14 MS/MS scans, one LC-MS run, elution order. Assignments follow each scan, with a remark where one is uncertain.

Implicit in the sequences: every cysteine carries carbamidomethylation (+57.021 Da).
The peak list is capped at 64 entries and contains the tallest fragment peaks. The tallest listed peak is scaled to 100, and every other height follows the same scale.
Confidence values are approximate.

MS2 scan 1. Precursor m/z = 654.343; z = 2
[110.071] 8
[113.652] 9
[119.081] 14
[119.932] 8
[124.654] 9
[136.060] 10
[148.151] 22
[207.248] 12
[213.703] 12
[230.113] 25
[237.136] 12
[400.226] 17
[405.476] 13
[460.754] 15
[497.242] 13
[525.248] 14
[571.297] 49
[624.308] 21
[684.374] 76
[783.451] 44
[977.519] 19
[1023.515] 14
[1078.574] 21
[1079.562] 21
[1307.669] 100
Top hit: TQTGHVLGNPQR 99%
Explained intensity: 75% | Bond coverage: 7 of 11 | Neutral mass: 1306.671 Da | Residues whose order the peaks leave open: T1-Q2, G8-N9, P10-R12
Ions assigned: 110.071 -> Imm-H, 230.113 -> b2, 237.136 -> internal HV, 400.226 -> y3, 460.754 -> y8++, 497.242 -> y4-NH3, 525.248 -> b5, 571.297 -> y5, 624.308 -> b6, 684.374 -> y6, 783.451 -> y7, 977.519 -> y9, 1078.574 -> y10, 1307.669 -> p

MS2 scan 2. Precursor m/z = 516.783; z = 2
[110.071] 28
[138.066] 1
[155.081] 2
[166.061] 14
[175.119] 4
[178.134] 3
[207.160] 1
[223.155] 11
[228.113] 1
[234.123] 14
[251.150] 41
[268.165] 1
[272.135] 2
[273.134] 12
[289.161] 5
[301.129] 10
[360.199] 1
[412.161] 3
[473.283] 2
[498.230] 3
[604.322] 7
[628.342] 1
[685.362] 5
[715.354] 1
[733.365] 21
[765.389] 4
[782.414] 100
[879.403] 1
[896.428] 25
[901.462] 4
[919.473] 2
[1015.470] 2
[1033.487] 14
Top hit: LHPGLPENR 99%
Explained intensity: 61% | Bond coverage: 6 of 8 | Neutral mass: 1031.551 Da | Residues whose order the peaks leave open: L5-E7
Ions assigned: 110.071 -> Imm-H, 155.081 -> internal PG, 175.119 -> y1, 223.155 -> a2, 251.150 -> b2, 268.165 -> internal PGL, 272.135 -> y2-NH3, 289.161 -> y2, 498.230 -> y4-NH3, 628.342 -> y5, 685.362 -> y6, 765.389 -> y7-NH3, 782.414 -> y7, 901.462 -> y8-H2O, 919.473 -> y8

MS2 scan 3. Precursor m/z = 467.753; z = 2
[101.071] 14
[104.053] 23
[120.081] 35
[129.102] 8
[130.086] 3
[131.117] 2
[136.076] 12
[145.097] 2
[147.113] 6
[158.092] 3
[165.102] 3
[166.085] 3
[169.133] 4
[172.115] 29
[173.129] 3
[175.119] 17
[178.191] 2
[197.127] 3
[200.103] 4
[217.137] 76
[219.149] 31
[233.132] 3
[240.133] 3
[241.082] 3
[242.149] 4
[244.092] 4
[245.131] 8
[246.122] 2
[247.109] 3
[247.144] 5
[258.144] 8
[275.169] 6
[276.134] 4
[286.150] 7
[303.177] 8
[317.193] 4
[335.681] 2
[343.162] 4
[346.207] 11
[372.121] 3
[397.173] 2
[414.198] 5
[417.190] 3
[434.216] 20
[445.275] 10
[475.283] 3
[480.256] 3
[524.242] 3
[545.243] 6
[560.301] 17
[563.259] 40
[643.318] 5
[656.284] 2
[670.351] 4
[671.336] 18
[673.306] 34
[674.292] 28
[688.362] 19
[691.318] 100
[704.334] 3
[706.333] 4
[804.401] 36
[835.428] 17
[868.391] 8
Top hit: VFQDVAQK 99%
Explained intensity: 29% | Bond coverage: 7 of 7 | Neutral mass: 933.491 Da | Residues whose order the peaks leave open: none
Ions assigned: 101.071 -> Imm-Q, 120.081 -> Imm-F, 129.102 -> y1-H2O, 130.086 -> y1-NH3, 147.113 -> y1, 219.149 -> a2, 247.144 -> b2, 258.144 -> y2-NH3, 275.169 -> y2, 335.681 -> y6-H2O++, 343.162 -> internal QDV, 346.207 -> y3, 414.198 -> internal QDVA, 445.275 -> y4, 560.301 -> y5, 670.351 -> y6-H2O, 671.336 -> y6-NH3, 688.362 -> y6, 835.428 -> y7

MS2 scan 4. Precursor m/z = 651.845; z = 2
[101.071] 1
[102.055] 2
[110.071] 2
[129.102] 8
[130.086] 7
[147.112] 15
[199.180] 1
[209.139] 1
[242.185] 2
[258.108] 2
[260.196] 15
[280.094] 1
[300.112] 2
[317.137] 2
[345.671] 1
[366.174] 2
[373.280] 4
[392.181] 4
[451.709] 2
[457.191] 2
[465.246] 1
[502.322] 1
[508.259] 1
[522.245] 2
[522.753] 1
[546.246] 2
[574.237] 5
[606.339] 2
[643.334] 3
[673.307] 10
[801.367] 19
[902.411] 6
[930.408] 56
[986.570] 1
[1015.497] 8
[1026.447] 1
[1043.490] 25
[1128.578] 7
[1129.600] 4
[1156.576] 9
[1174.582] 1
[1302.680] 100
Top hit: CRQEVQELLK 99%
Explained intensity: 93% | Bond coverage: 7 of 9 | Neutral mass: 1301.675 Da | Residues whose order the peaks leave open: C1-R2, Q3-E4
Ions assigned: 101.071 -> Imm-Q, 102.055 -> Imm-E, 129.102 -> y1-H2O, 130.086 -> y1-NH3, 147.112 -> y1, 242.185 -> y2-H2O, 258.108 -> internal QE, 260.196 -> y2, 300.112 -> b2-NH3, 317.137 -> b2, 373.280 -> y3, 392.181 -> b6-H2O++, 457.191 -> b7-NH3++, 502.322 -> y4, 522.245 -> b8++, 546.246 -> a4, 574.237 -> b4, 643.334 -> p-NH3++, 673.307 -> b5, 801.367 -> b6, 902.411 -> a7, 930.408 -> b7, 1015.497 -> a8, 1043.490 -> b8, 1128.578 -> a9, 1156.576 -> b9, 1302.680 -> p

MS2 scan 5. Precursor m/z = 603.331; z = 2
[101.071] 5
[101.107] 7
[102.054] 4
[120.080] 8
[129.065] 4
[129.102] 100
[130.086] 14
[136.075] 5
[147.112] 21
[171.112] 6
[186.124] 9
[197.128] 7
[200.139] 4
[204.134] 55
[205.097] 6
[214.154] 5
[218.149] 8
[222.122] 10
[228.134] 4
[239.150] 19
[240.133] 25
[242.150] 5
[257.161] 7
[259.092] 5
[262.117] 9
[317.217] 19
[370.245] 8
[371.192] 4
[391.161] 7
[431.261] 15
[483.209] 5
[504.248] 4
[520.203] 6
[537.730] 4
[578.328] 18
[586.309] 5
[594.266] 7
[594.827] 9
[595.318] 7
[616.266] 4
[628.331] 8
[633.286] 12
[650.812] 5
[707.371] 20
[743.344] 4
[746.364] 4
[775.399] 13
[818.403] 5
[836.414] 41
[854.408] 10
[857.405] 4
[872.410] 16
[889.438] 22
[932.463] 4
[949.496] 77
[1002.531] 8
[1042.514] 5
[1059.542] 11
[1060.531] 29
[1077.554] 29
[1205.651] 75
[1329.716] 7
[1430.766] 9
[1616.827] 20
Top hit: KQIEEFNIGK 99%
Explained intensity: 83% | Bond coverage: 9 of 9 | Neutral mass: 1204.647 Da | Residues whose order the peaks leave open: none
Ions assigned: 101.071 -> Imm-Q, 101.107 -> a1, 102.054 -> Imm-E, 120.080 -> Imm-F, 129.102 -> y1-H2O, 130.086 -> y1-NH3, 147.112 -> y1, 171.112 -> internal IG, 186.124 -> y2-H2O, 200.139 -> internal NI-CO, 204.134 -> y2, 214.154 -> internal QI-CO, 228.134 -> internal NI, 239.150 -> b2-H2O, 240.133 -> b2-NH3, 242.150 -> internal QI, 257.161 -> b2, 259.092 -> internal EE, 262.117 -> internal FN, 317.217 -> y3, 370.245 -> b3, 371.192 -> internal QIE, 391.161 -> internal EFN, 431.261 -> y4, 504.248 -> internal EFNI, 520.203 -> internal EEFN, 578.328 -> y5, 628.331 -> b5, 707.371 -> y6, 775.399 -> b6, 818.403 -> y7-H2O, 836.414 -> y7, 872.410 -> b7-NH3, 889.438 -> b7, 932.463 -> y8-NH3, 949.496 -> y8, 1002.531 -> b8, 1042.514 -> b9-NH3, 1059.542 -> b9, 1060.531 -> y9-NH3, 1077.554 -> y9, 1205.651 -> p

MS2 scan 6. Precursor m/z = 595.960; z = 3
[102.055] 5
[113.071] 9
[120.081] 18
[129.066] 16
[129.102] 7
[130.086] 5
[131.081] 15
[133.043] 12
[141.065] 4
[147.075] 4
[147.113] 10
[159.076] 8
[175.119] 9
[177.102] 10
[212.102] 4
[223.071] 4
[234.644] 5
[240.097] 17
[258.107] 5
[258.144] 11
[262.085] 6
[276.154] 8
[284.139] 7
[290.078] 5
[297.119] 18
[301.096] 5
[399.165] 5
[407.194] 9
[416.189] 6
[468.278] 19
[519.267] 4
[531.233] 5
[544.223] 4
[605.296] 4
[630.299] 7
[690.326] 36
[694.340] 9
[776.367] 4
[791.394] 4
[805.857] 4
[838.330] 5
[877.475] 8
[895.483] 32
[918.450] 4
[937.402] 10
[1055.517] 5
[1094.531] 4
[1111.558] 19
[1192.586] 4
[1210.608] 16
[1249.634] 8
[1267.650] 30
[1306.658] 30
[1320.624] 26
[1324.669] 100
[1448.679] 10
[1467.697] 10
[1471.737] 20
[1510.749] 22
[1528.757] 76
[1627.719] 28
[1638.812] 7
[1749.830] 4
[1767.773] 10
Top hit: EQGFGGVTDAIGADHRR 99%
Explained intensity: 58% | Bond coverage: 8 of 16 | Neutral mass: 1784.858 Da | Residues whose order the peaks leave open: E1-Q2, G6-V7, T8-D9, A10-D14, H15-R16
Ions assigned: 102.055 -> a1, 120.081 -> Imm-F, 129.066 -> internal GA, 175.119 -> y1, 234.644 -> y3++, 240.097 -> b2-H2O, 258.107 -> b2, 258.144 -> internal GVT, 297.119 -> b3-H2O, 468.278 -> y3, 694.340 -> y6-NH3, 877.475 -> y8-H2O, 895.483 -> y8, 1094.531 -> y10-NH3, 1111.558 -> y10, 1249.634 -> y12-H2O, 1267.650 -> y12, 1306.658 -> y13-H2O, 1324.669 -> y13, 1471.737 -> y14, 1510.749 -> y15-H2O, 1528.757 -> y15, 1638.812 -> y16-H2O

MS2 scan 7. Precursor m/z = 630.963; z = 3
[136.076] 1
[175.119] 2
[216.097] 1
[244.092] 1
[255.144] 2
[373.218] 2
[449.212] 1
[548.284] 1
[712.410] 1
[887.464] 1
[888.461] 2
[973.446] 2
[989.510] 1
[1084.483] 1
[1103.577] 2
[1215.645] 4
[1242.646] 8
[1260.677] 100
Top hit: NEYAAQLQNFNGEQHK 60%
Neutral mass: 1889.867 Da
Ions assigned: 136.076 -> Imm-Y, 216.097 -> a2, 244.092 -> b2, 973.446 -> y8, 1084.483 -> y9-NH3

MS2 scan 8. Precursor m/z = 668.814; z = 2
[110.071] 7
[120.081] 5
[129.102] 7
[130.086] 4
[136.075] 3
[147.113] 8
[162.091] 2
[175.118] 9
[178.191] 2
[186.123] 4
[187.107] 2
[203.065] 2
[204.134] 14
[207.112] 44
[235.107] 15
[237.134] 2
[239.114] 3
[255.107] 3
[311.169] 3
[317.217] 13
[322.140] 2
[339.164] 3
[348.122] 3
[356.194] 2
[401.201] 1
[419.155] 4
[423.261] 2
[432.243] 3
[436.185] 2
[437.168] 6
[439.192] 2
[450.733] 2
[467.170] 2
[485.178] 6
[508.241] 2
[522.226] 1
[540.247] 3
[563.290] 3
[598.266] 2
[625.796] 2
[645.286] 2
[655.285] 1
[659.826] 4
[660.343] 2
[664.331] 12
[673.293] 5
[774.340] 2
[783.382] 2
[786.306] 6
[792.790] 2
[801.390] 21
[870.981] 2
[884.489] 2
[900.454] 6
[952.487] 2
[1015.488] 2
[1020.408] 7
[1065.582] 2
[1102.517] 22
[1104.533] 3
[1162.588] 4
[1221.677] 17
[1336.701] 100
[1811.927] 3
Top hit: SFSDVHTMDLGK 99%
Explained intensity: 56% | Bond coverage: 10 of 11 | Neutral mass: 1335.613 Da | Residues whose order the peaks leave open: S1-F2
Ions assigned: 110.071 -> Imm-H, 120.081 -> Imm-F, 129.102 -> y1-H2O, 130.086 -> y1-NH3, 147.113 -> y1, 186.123 -> y2-H2O, 187.107 -> y2-NH3, 203.065 -> internal SD, 204.134 -> y2, 207.112 -> a2, 235.107 -> b2, 237.134 -> internal VH, 239.114 -> internal HT, 317.217 -> y3, 322.140 -> b3, 348.122 -> internal TMD, 401.201 -> y7++, 419.155 -> b4-H2O, 432.243 -> y4, 437.168 -> b4, 439.192 -> internal SDVH, 450.733 -> y8++, 485.178 -> internal HTMD, 508.241 -> y9++, 563.290 -> y5, 655.285 -> b6-H2O, 664.331 -> y6, 673.293 -> b6, 774.340 -> b7, 783.382 -> y7-H2O, 801.390 -> y7, 900.454 -> y8, 1015.488 -> y9, 1020.408 -> b9, 1102.517 -> y10

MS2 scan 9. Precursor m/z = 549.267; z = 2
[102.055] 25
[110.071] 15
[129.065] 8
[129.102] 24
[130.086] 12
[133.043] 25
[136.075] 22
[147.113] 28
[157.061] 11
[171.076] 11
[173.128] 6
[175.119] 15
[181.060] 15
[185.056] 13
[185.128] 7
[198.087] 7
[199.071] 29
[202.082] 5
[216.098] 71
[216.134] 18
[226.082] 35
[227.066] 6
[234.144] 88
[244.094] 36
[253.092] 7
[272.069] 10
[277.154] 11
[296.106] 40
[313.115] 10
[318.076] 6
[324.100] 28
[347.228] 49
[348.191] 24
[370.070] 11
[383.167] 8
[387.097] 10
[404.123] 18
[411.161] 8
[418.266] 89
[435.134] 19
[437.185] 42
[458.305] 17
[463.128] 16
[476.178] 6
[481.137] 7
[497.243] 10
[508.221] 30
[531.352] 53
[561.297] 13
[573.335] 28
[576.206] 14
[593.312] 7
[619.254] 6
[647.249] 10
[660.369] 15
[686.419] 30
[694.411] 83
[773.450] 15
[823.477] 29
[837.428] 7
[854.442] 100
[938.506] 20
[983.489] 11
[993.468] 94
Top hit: NECYLALSK 99%
Explained intensity: 64% | Bond coverage: 8 of 8 | Neutral mass: 1096.519 Da | Residues whose order the peaks leave open: none
Ions assigned: 102.055 -> Imm-E, 129.102 -> y1-H2O, 130.086 -> y1-NH3, 133.043 -> Imm-C(cam), 136.075 -> Imm-Y, 147.113 -> y1, 185.128 -> internal LA, 216.098 -> a2, 216.134 -> y2-H2O, 226.082 -> b2-H2O, 227.066 -> b2-NH3, 234.144 -> y2, 244.094 -> b2, 277.154 -> internal YL, 296.106 -> internal CY-CO, 324.100 -> internal CY, 347.228 -> y3, 348.191 -> internal YLA, 387.097 -> b3-NH3, 404.123 -> b3, 418.266 -> y4, 437.185 -> internal CYL, 508.221 -> internal CYLA, 531.352 -> y5, 694.411 -> y6, 854.442 -> y7, 983.489 -> y8

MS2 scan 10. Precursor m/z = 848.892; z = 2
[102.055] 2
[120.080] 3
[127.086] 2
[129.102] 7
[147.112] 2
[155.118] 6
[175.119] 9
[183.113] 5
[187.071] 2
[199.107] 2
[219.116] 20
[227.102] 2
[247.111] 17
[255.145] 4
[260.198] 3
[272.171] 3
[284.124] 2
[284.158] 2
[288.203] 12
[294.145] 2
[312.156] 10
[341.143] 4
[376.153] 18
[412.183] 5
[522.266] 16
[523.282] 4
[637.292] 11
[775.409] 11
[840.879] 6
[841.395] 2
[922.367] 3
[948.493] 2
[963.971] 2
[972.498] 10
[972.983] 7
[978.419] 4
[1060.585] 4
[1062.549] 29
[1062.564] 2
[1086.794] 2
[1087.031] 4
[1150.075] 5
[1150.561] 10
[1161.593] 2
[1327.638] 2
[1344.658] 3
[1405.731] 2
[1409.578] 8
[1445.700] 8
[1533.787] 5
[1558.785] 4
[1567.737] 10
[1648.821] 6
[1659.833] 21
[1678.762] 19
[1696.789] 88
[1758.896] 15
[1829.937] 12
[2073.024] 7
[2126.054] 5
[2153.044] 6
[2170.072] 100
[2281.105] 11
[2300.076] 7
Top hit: EGFGEDMRPFNELR 90%
Explained intensity: 15% | Bond coverage: 6 of 13 | Neutral mass: 1695.769 Da | Residues whose order the peaks leave open: F3-D6, M7-R8, P9-E12
Ions assigned: 102.055 -> a1, 120.080 -> Imm-F, 175.119 -> y1, 187.071 -> b2, 288.203 -> y2, 775.409 -> y6, 922.367 -> b8, 1062.549 -> y8, 1409.578 -> b12, 1567.737 -> y13

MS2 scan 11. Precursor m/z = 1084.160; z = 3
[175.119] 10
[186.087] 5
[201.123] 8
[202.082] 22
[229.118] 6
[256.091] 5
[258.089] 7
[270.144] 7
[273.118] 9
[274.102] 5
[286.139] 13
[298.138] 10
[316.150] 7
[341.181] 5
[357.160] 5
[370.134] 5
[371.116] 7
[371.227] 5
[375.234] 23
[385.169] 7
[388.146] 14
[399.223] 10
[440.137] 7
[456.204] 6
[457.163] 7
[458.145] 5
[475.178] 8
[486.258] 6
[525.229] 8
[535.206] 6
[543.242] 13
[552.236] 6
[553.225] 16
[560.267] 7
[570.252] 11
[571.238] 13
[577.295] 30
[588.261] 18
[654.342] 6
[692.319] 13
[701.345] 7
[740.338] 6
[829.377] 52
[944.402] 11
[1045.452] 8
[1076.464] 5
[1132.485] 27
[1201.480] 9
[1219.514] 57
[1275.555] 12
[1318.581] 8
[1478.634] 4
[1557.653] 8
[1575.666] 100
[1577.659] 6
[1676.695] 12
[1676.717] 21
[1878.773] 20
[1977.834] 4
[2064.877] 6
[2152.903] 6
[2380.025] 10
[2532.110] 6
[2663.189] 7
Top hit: SNADSLIGLDLSSVSDTPCVSSTDHDSDTVR 99%
Explained intensity: 83% | Bond coverage: 23 of 30 | Neutral mass: 3249.458 Da | Residues whose order the peaks leave open: S1-N2, G8-L9, D10-L11, S15-D16, P18-C19, S27-D28, T29-V30
Ions assigned: 175.119 -> y1, 186.087 -> internal NA, 201.123 -> internal SL, 202.082 -> b2, 229.118 -> internal LD, 256.091 -> b3-NH3, 258.089 -> internal PC, 273.118 -> b3, 274.102 -> internal ADS, 286.139 -> internal GLD, 298.138 -> internal DSL-H2O, 316.150 -> internal DSL, 357.160 -> internal PCV, 370.134 -> b4-H2O, 371.116 -> b4-NH3, 371.227 -> internal SLIG, 375.234 -> y3, 388.146 -> b4, 399.223 -> internal IGLD, 457.163 -> b5-H2O, 458.145 -> b5-NH3, 475.178 -> b5, 560.267 -> y5-NH3, 570.252 -> b6-H2O, 571.238 -> b6-NH3, 577.295 -> y5, 588.261 -> b6, 692.319 -> y6, 701.345 -> b7, 829.377 -> y7, 944.402 -> y8, 1045.452 -> y9, 1076.464 -> y20++, 1132.485 -> y10, 1219.514 -> y11, 1275.555 -> y24++, 1318.581 -> y12, 1557.653 -> y14-H2O, 1575.666 -> y14, 1676.717 -> y15, 1878.773 -> y17, 1977.834 -> y18, 2064.877 -> y19, 2380.025 -> y22, 2532.110 -> y24-H2O, 2663.189 -> y25

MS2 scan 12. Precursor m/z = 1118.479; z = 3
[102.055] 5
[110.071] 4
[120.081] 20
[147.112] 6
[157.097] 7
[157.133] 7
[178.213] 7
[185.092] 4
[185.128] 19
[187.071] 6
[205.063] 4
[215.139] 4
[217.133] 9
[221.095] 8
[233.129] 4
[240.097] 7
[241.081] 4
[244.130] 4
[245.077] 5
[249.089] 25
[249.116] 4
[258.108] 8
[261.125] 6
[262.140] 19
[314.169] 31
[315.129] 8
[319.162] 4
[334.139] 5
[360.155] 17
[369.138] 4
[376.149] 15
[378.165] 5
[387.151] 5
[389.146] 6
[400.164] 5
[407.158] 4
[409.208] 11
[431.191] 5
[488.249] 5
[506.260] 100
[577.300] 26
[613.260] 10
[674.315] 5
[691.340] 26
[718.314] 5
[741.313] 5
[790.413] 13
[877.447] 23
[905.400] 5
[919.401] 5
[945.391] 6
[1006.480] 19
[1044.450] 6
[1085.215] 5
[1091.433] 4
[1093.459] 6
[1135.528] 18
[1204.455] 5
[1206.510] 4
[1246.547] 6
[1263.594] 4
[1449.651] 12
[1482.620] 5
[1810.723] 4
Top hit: M[Oxidation]TSAFIDHFGFNDEEFGEQEESVNAPFDK 99%
Explained intensity: 71% | Bond coverage: 15 of 28 | Neutral mass: 3352.415 Da | Residues whose order the peaks leave open: M1-T2, S3-A4, F5-H8, F9-F16, G17-E18
Ions assigned: 102.055 -> Imm-E, 110.071 -> Imm-H, 120.081 -> Imm-F, 147.112 -> y1, 185.092 -> b2-CH4SO, 187.071 -> internal GE, 221.095 -> a2, 240.097 -> internal EQ-H2O, 244.130 -> y2-H2O, 245.077 -> internal DE, 249.089 -> b2, 258.108 -> internal EQ, 262.140 -> y2, 315.129 -> internal GEQ, 334.139 -> internal EFG, 360.155 -> internal PFD, 369.138 -> internal EQE-H2O, 387.151 -> internal EQE, 389.146 -> b4-H2O, 400.164 -> internal DHF, 407.158 -> b4, 409.208 -> y3, 431.191 -> internal APFD, 488.249 -> y4-H2O, 506.260 -> y4, 577.300 -> y5, 674.315 -> y6-NH3, 691.340 -> y6, 741.313 -> b13-H2O++, 790.413 -> y7, 877.447 -> y8, 919.401 -> b8, 1006.480 -> y9, 1135.528 -> y10, 1246.547 -> y11-NH3, 1263.594 -> y11, 1449.651 -> y13, 1482.620 -> b13-NH3

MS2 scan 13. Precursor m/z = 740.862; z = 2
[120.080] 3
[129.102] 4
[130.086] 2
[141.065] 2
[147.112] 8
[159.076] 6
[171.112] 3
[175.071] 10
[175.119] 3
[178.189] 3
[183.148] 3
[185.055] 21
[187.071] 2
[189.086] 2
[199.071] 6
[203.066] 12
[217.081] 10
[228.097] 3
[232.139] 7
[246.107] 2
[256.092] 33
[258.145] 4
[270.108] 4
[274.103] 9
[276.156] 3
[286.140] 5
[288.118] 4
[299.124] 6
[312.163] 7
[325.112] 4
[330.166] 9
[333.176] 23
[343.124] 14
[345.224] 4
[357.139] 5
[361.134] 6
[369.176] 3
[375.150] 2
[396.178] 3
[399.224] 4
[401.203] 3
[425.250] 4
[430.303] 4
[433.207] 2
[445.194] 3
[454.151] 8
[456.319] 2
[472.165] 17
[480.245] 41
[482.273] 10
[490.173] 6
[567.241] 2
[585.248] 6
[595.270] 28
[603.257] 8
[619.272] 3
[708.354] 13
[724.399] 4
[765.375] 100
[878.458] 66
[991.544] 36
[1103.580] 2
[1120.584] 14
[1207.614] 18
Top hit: DSASELLGLDFGEK 99%
Explained intensity: 86% | Bond coverage: 12 of 13 | Neutral mass: 1479.709 Da | Residues whose order the peaks leave open: D1-S2
Ions assigned: 120.080 -> Imm-F, 129.102 -> y1-H2O, 130.086 -> y1-NH3, 141.065 -> internal SA-H2O, 147.112 -> y1, 159.076 -> internal SA, 171.112 -> internal LG, 175.071 -> a2, 185.055 -> b2-H2O, 187.071 -> internal GE, 189.086 -> internal SE-CO, 199.071 -> internal SE-H2O, 203.066 -> b2, 217.081 -> internal SE, 246.107 -> a3, 256.092 -> b3-H2O, 258.145 -> y2-H2O, 270.108 -> internal ASE-H2O, 274.103 -> b3, 276.156 -> y2, 286.140 -> internal GLD, 288.118 -> internal ASE, 330.166 -> internal SEL, 333.176 -> y3, 343.124 -> b4-H2O, 361.134 -> b4, 375.150 -> internal SASE, 399.224 -> internal LGLD, 401.203 -> internal ASEL, 433.207 -> internal GLDF, 472.165 -> b5-H2O, 480.245 -> y4, 490.173 -> b5, 585.248 -> b6-H2O, 595.270 -> y5, 603.257 -> b6, 708.354 -> y6, 765.375 -> y7, 878.458 -> y8, 991.544 -> y9, 1120.584 -> y10, 1207.614 -> y11

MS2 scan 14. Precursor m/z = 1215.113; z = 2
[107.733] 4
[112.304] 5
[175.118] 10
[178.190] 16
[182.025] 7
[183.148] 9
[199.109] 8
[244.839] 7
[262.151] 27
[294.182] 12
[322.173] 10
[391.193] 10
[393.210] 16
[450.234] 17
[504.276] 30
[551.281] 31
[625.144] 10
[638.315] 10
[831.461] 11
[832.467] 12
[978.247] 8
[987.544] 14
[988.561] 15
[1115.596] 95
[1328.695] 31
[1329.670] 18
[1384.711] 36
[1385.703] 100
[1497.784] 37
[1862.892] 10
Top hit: EPLAGTSEFLGPDGAGVEVVIESR 90%
Explained intensity: 58% | Bond coverage: 9 of 23 | Neutral mass: 2428.211 Da | Residues whose order the peaks leave open: E1-F9, G11-D13, G14-A15, G16-V17, E18-V20
Ions assigned: 175.118 -> y1, 199.109 -> a2, 262.151 -> y2, 322.173 -> b3-H2O, 391.193 -> y3, 393.210 -> b4-H2O, 450.234 -> b5-H2O, 504.276 -> y4, 551.281 -> b6-H2O, 638.315 -> b7-H2O, 831.461 -> y7, 987.544 -> y9, 1115.596 -> y11, 1384.711 -> y14, 1497.784 -> y15

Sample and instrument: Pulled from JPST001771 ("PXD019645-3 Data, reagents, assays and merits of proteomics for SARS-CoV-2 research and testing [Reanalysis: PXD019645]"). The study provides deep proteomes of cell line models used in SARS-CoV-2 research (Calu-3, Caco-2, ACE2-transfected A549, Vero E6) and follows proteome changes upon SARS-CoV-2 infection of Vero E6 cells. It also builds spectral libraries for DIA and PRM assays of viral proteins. Sample conditions: material: cells. Peptides were generated by digestion with trypsin. Measurements were performed with Orbitrap Fusion Lumos as the instrument.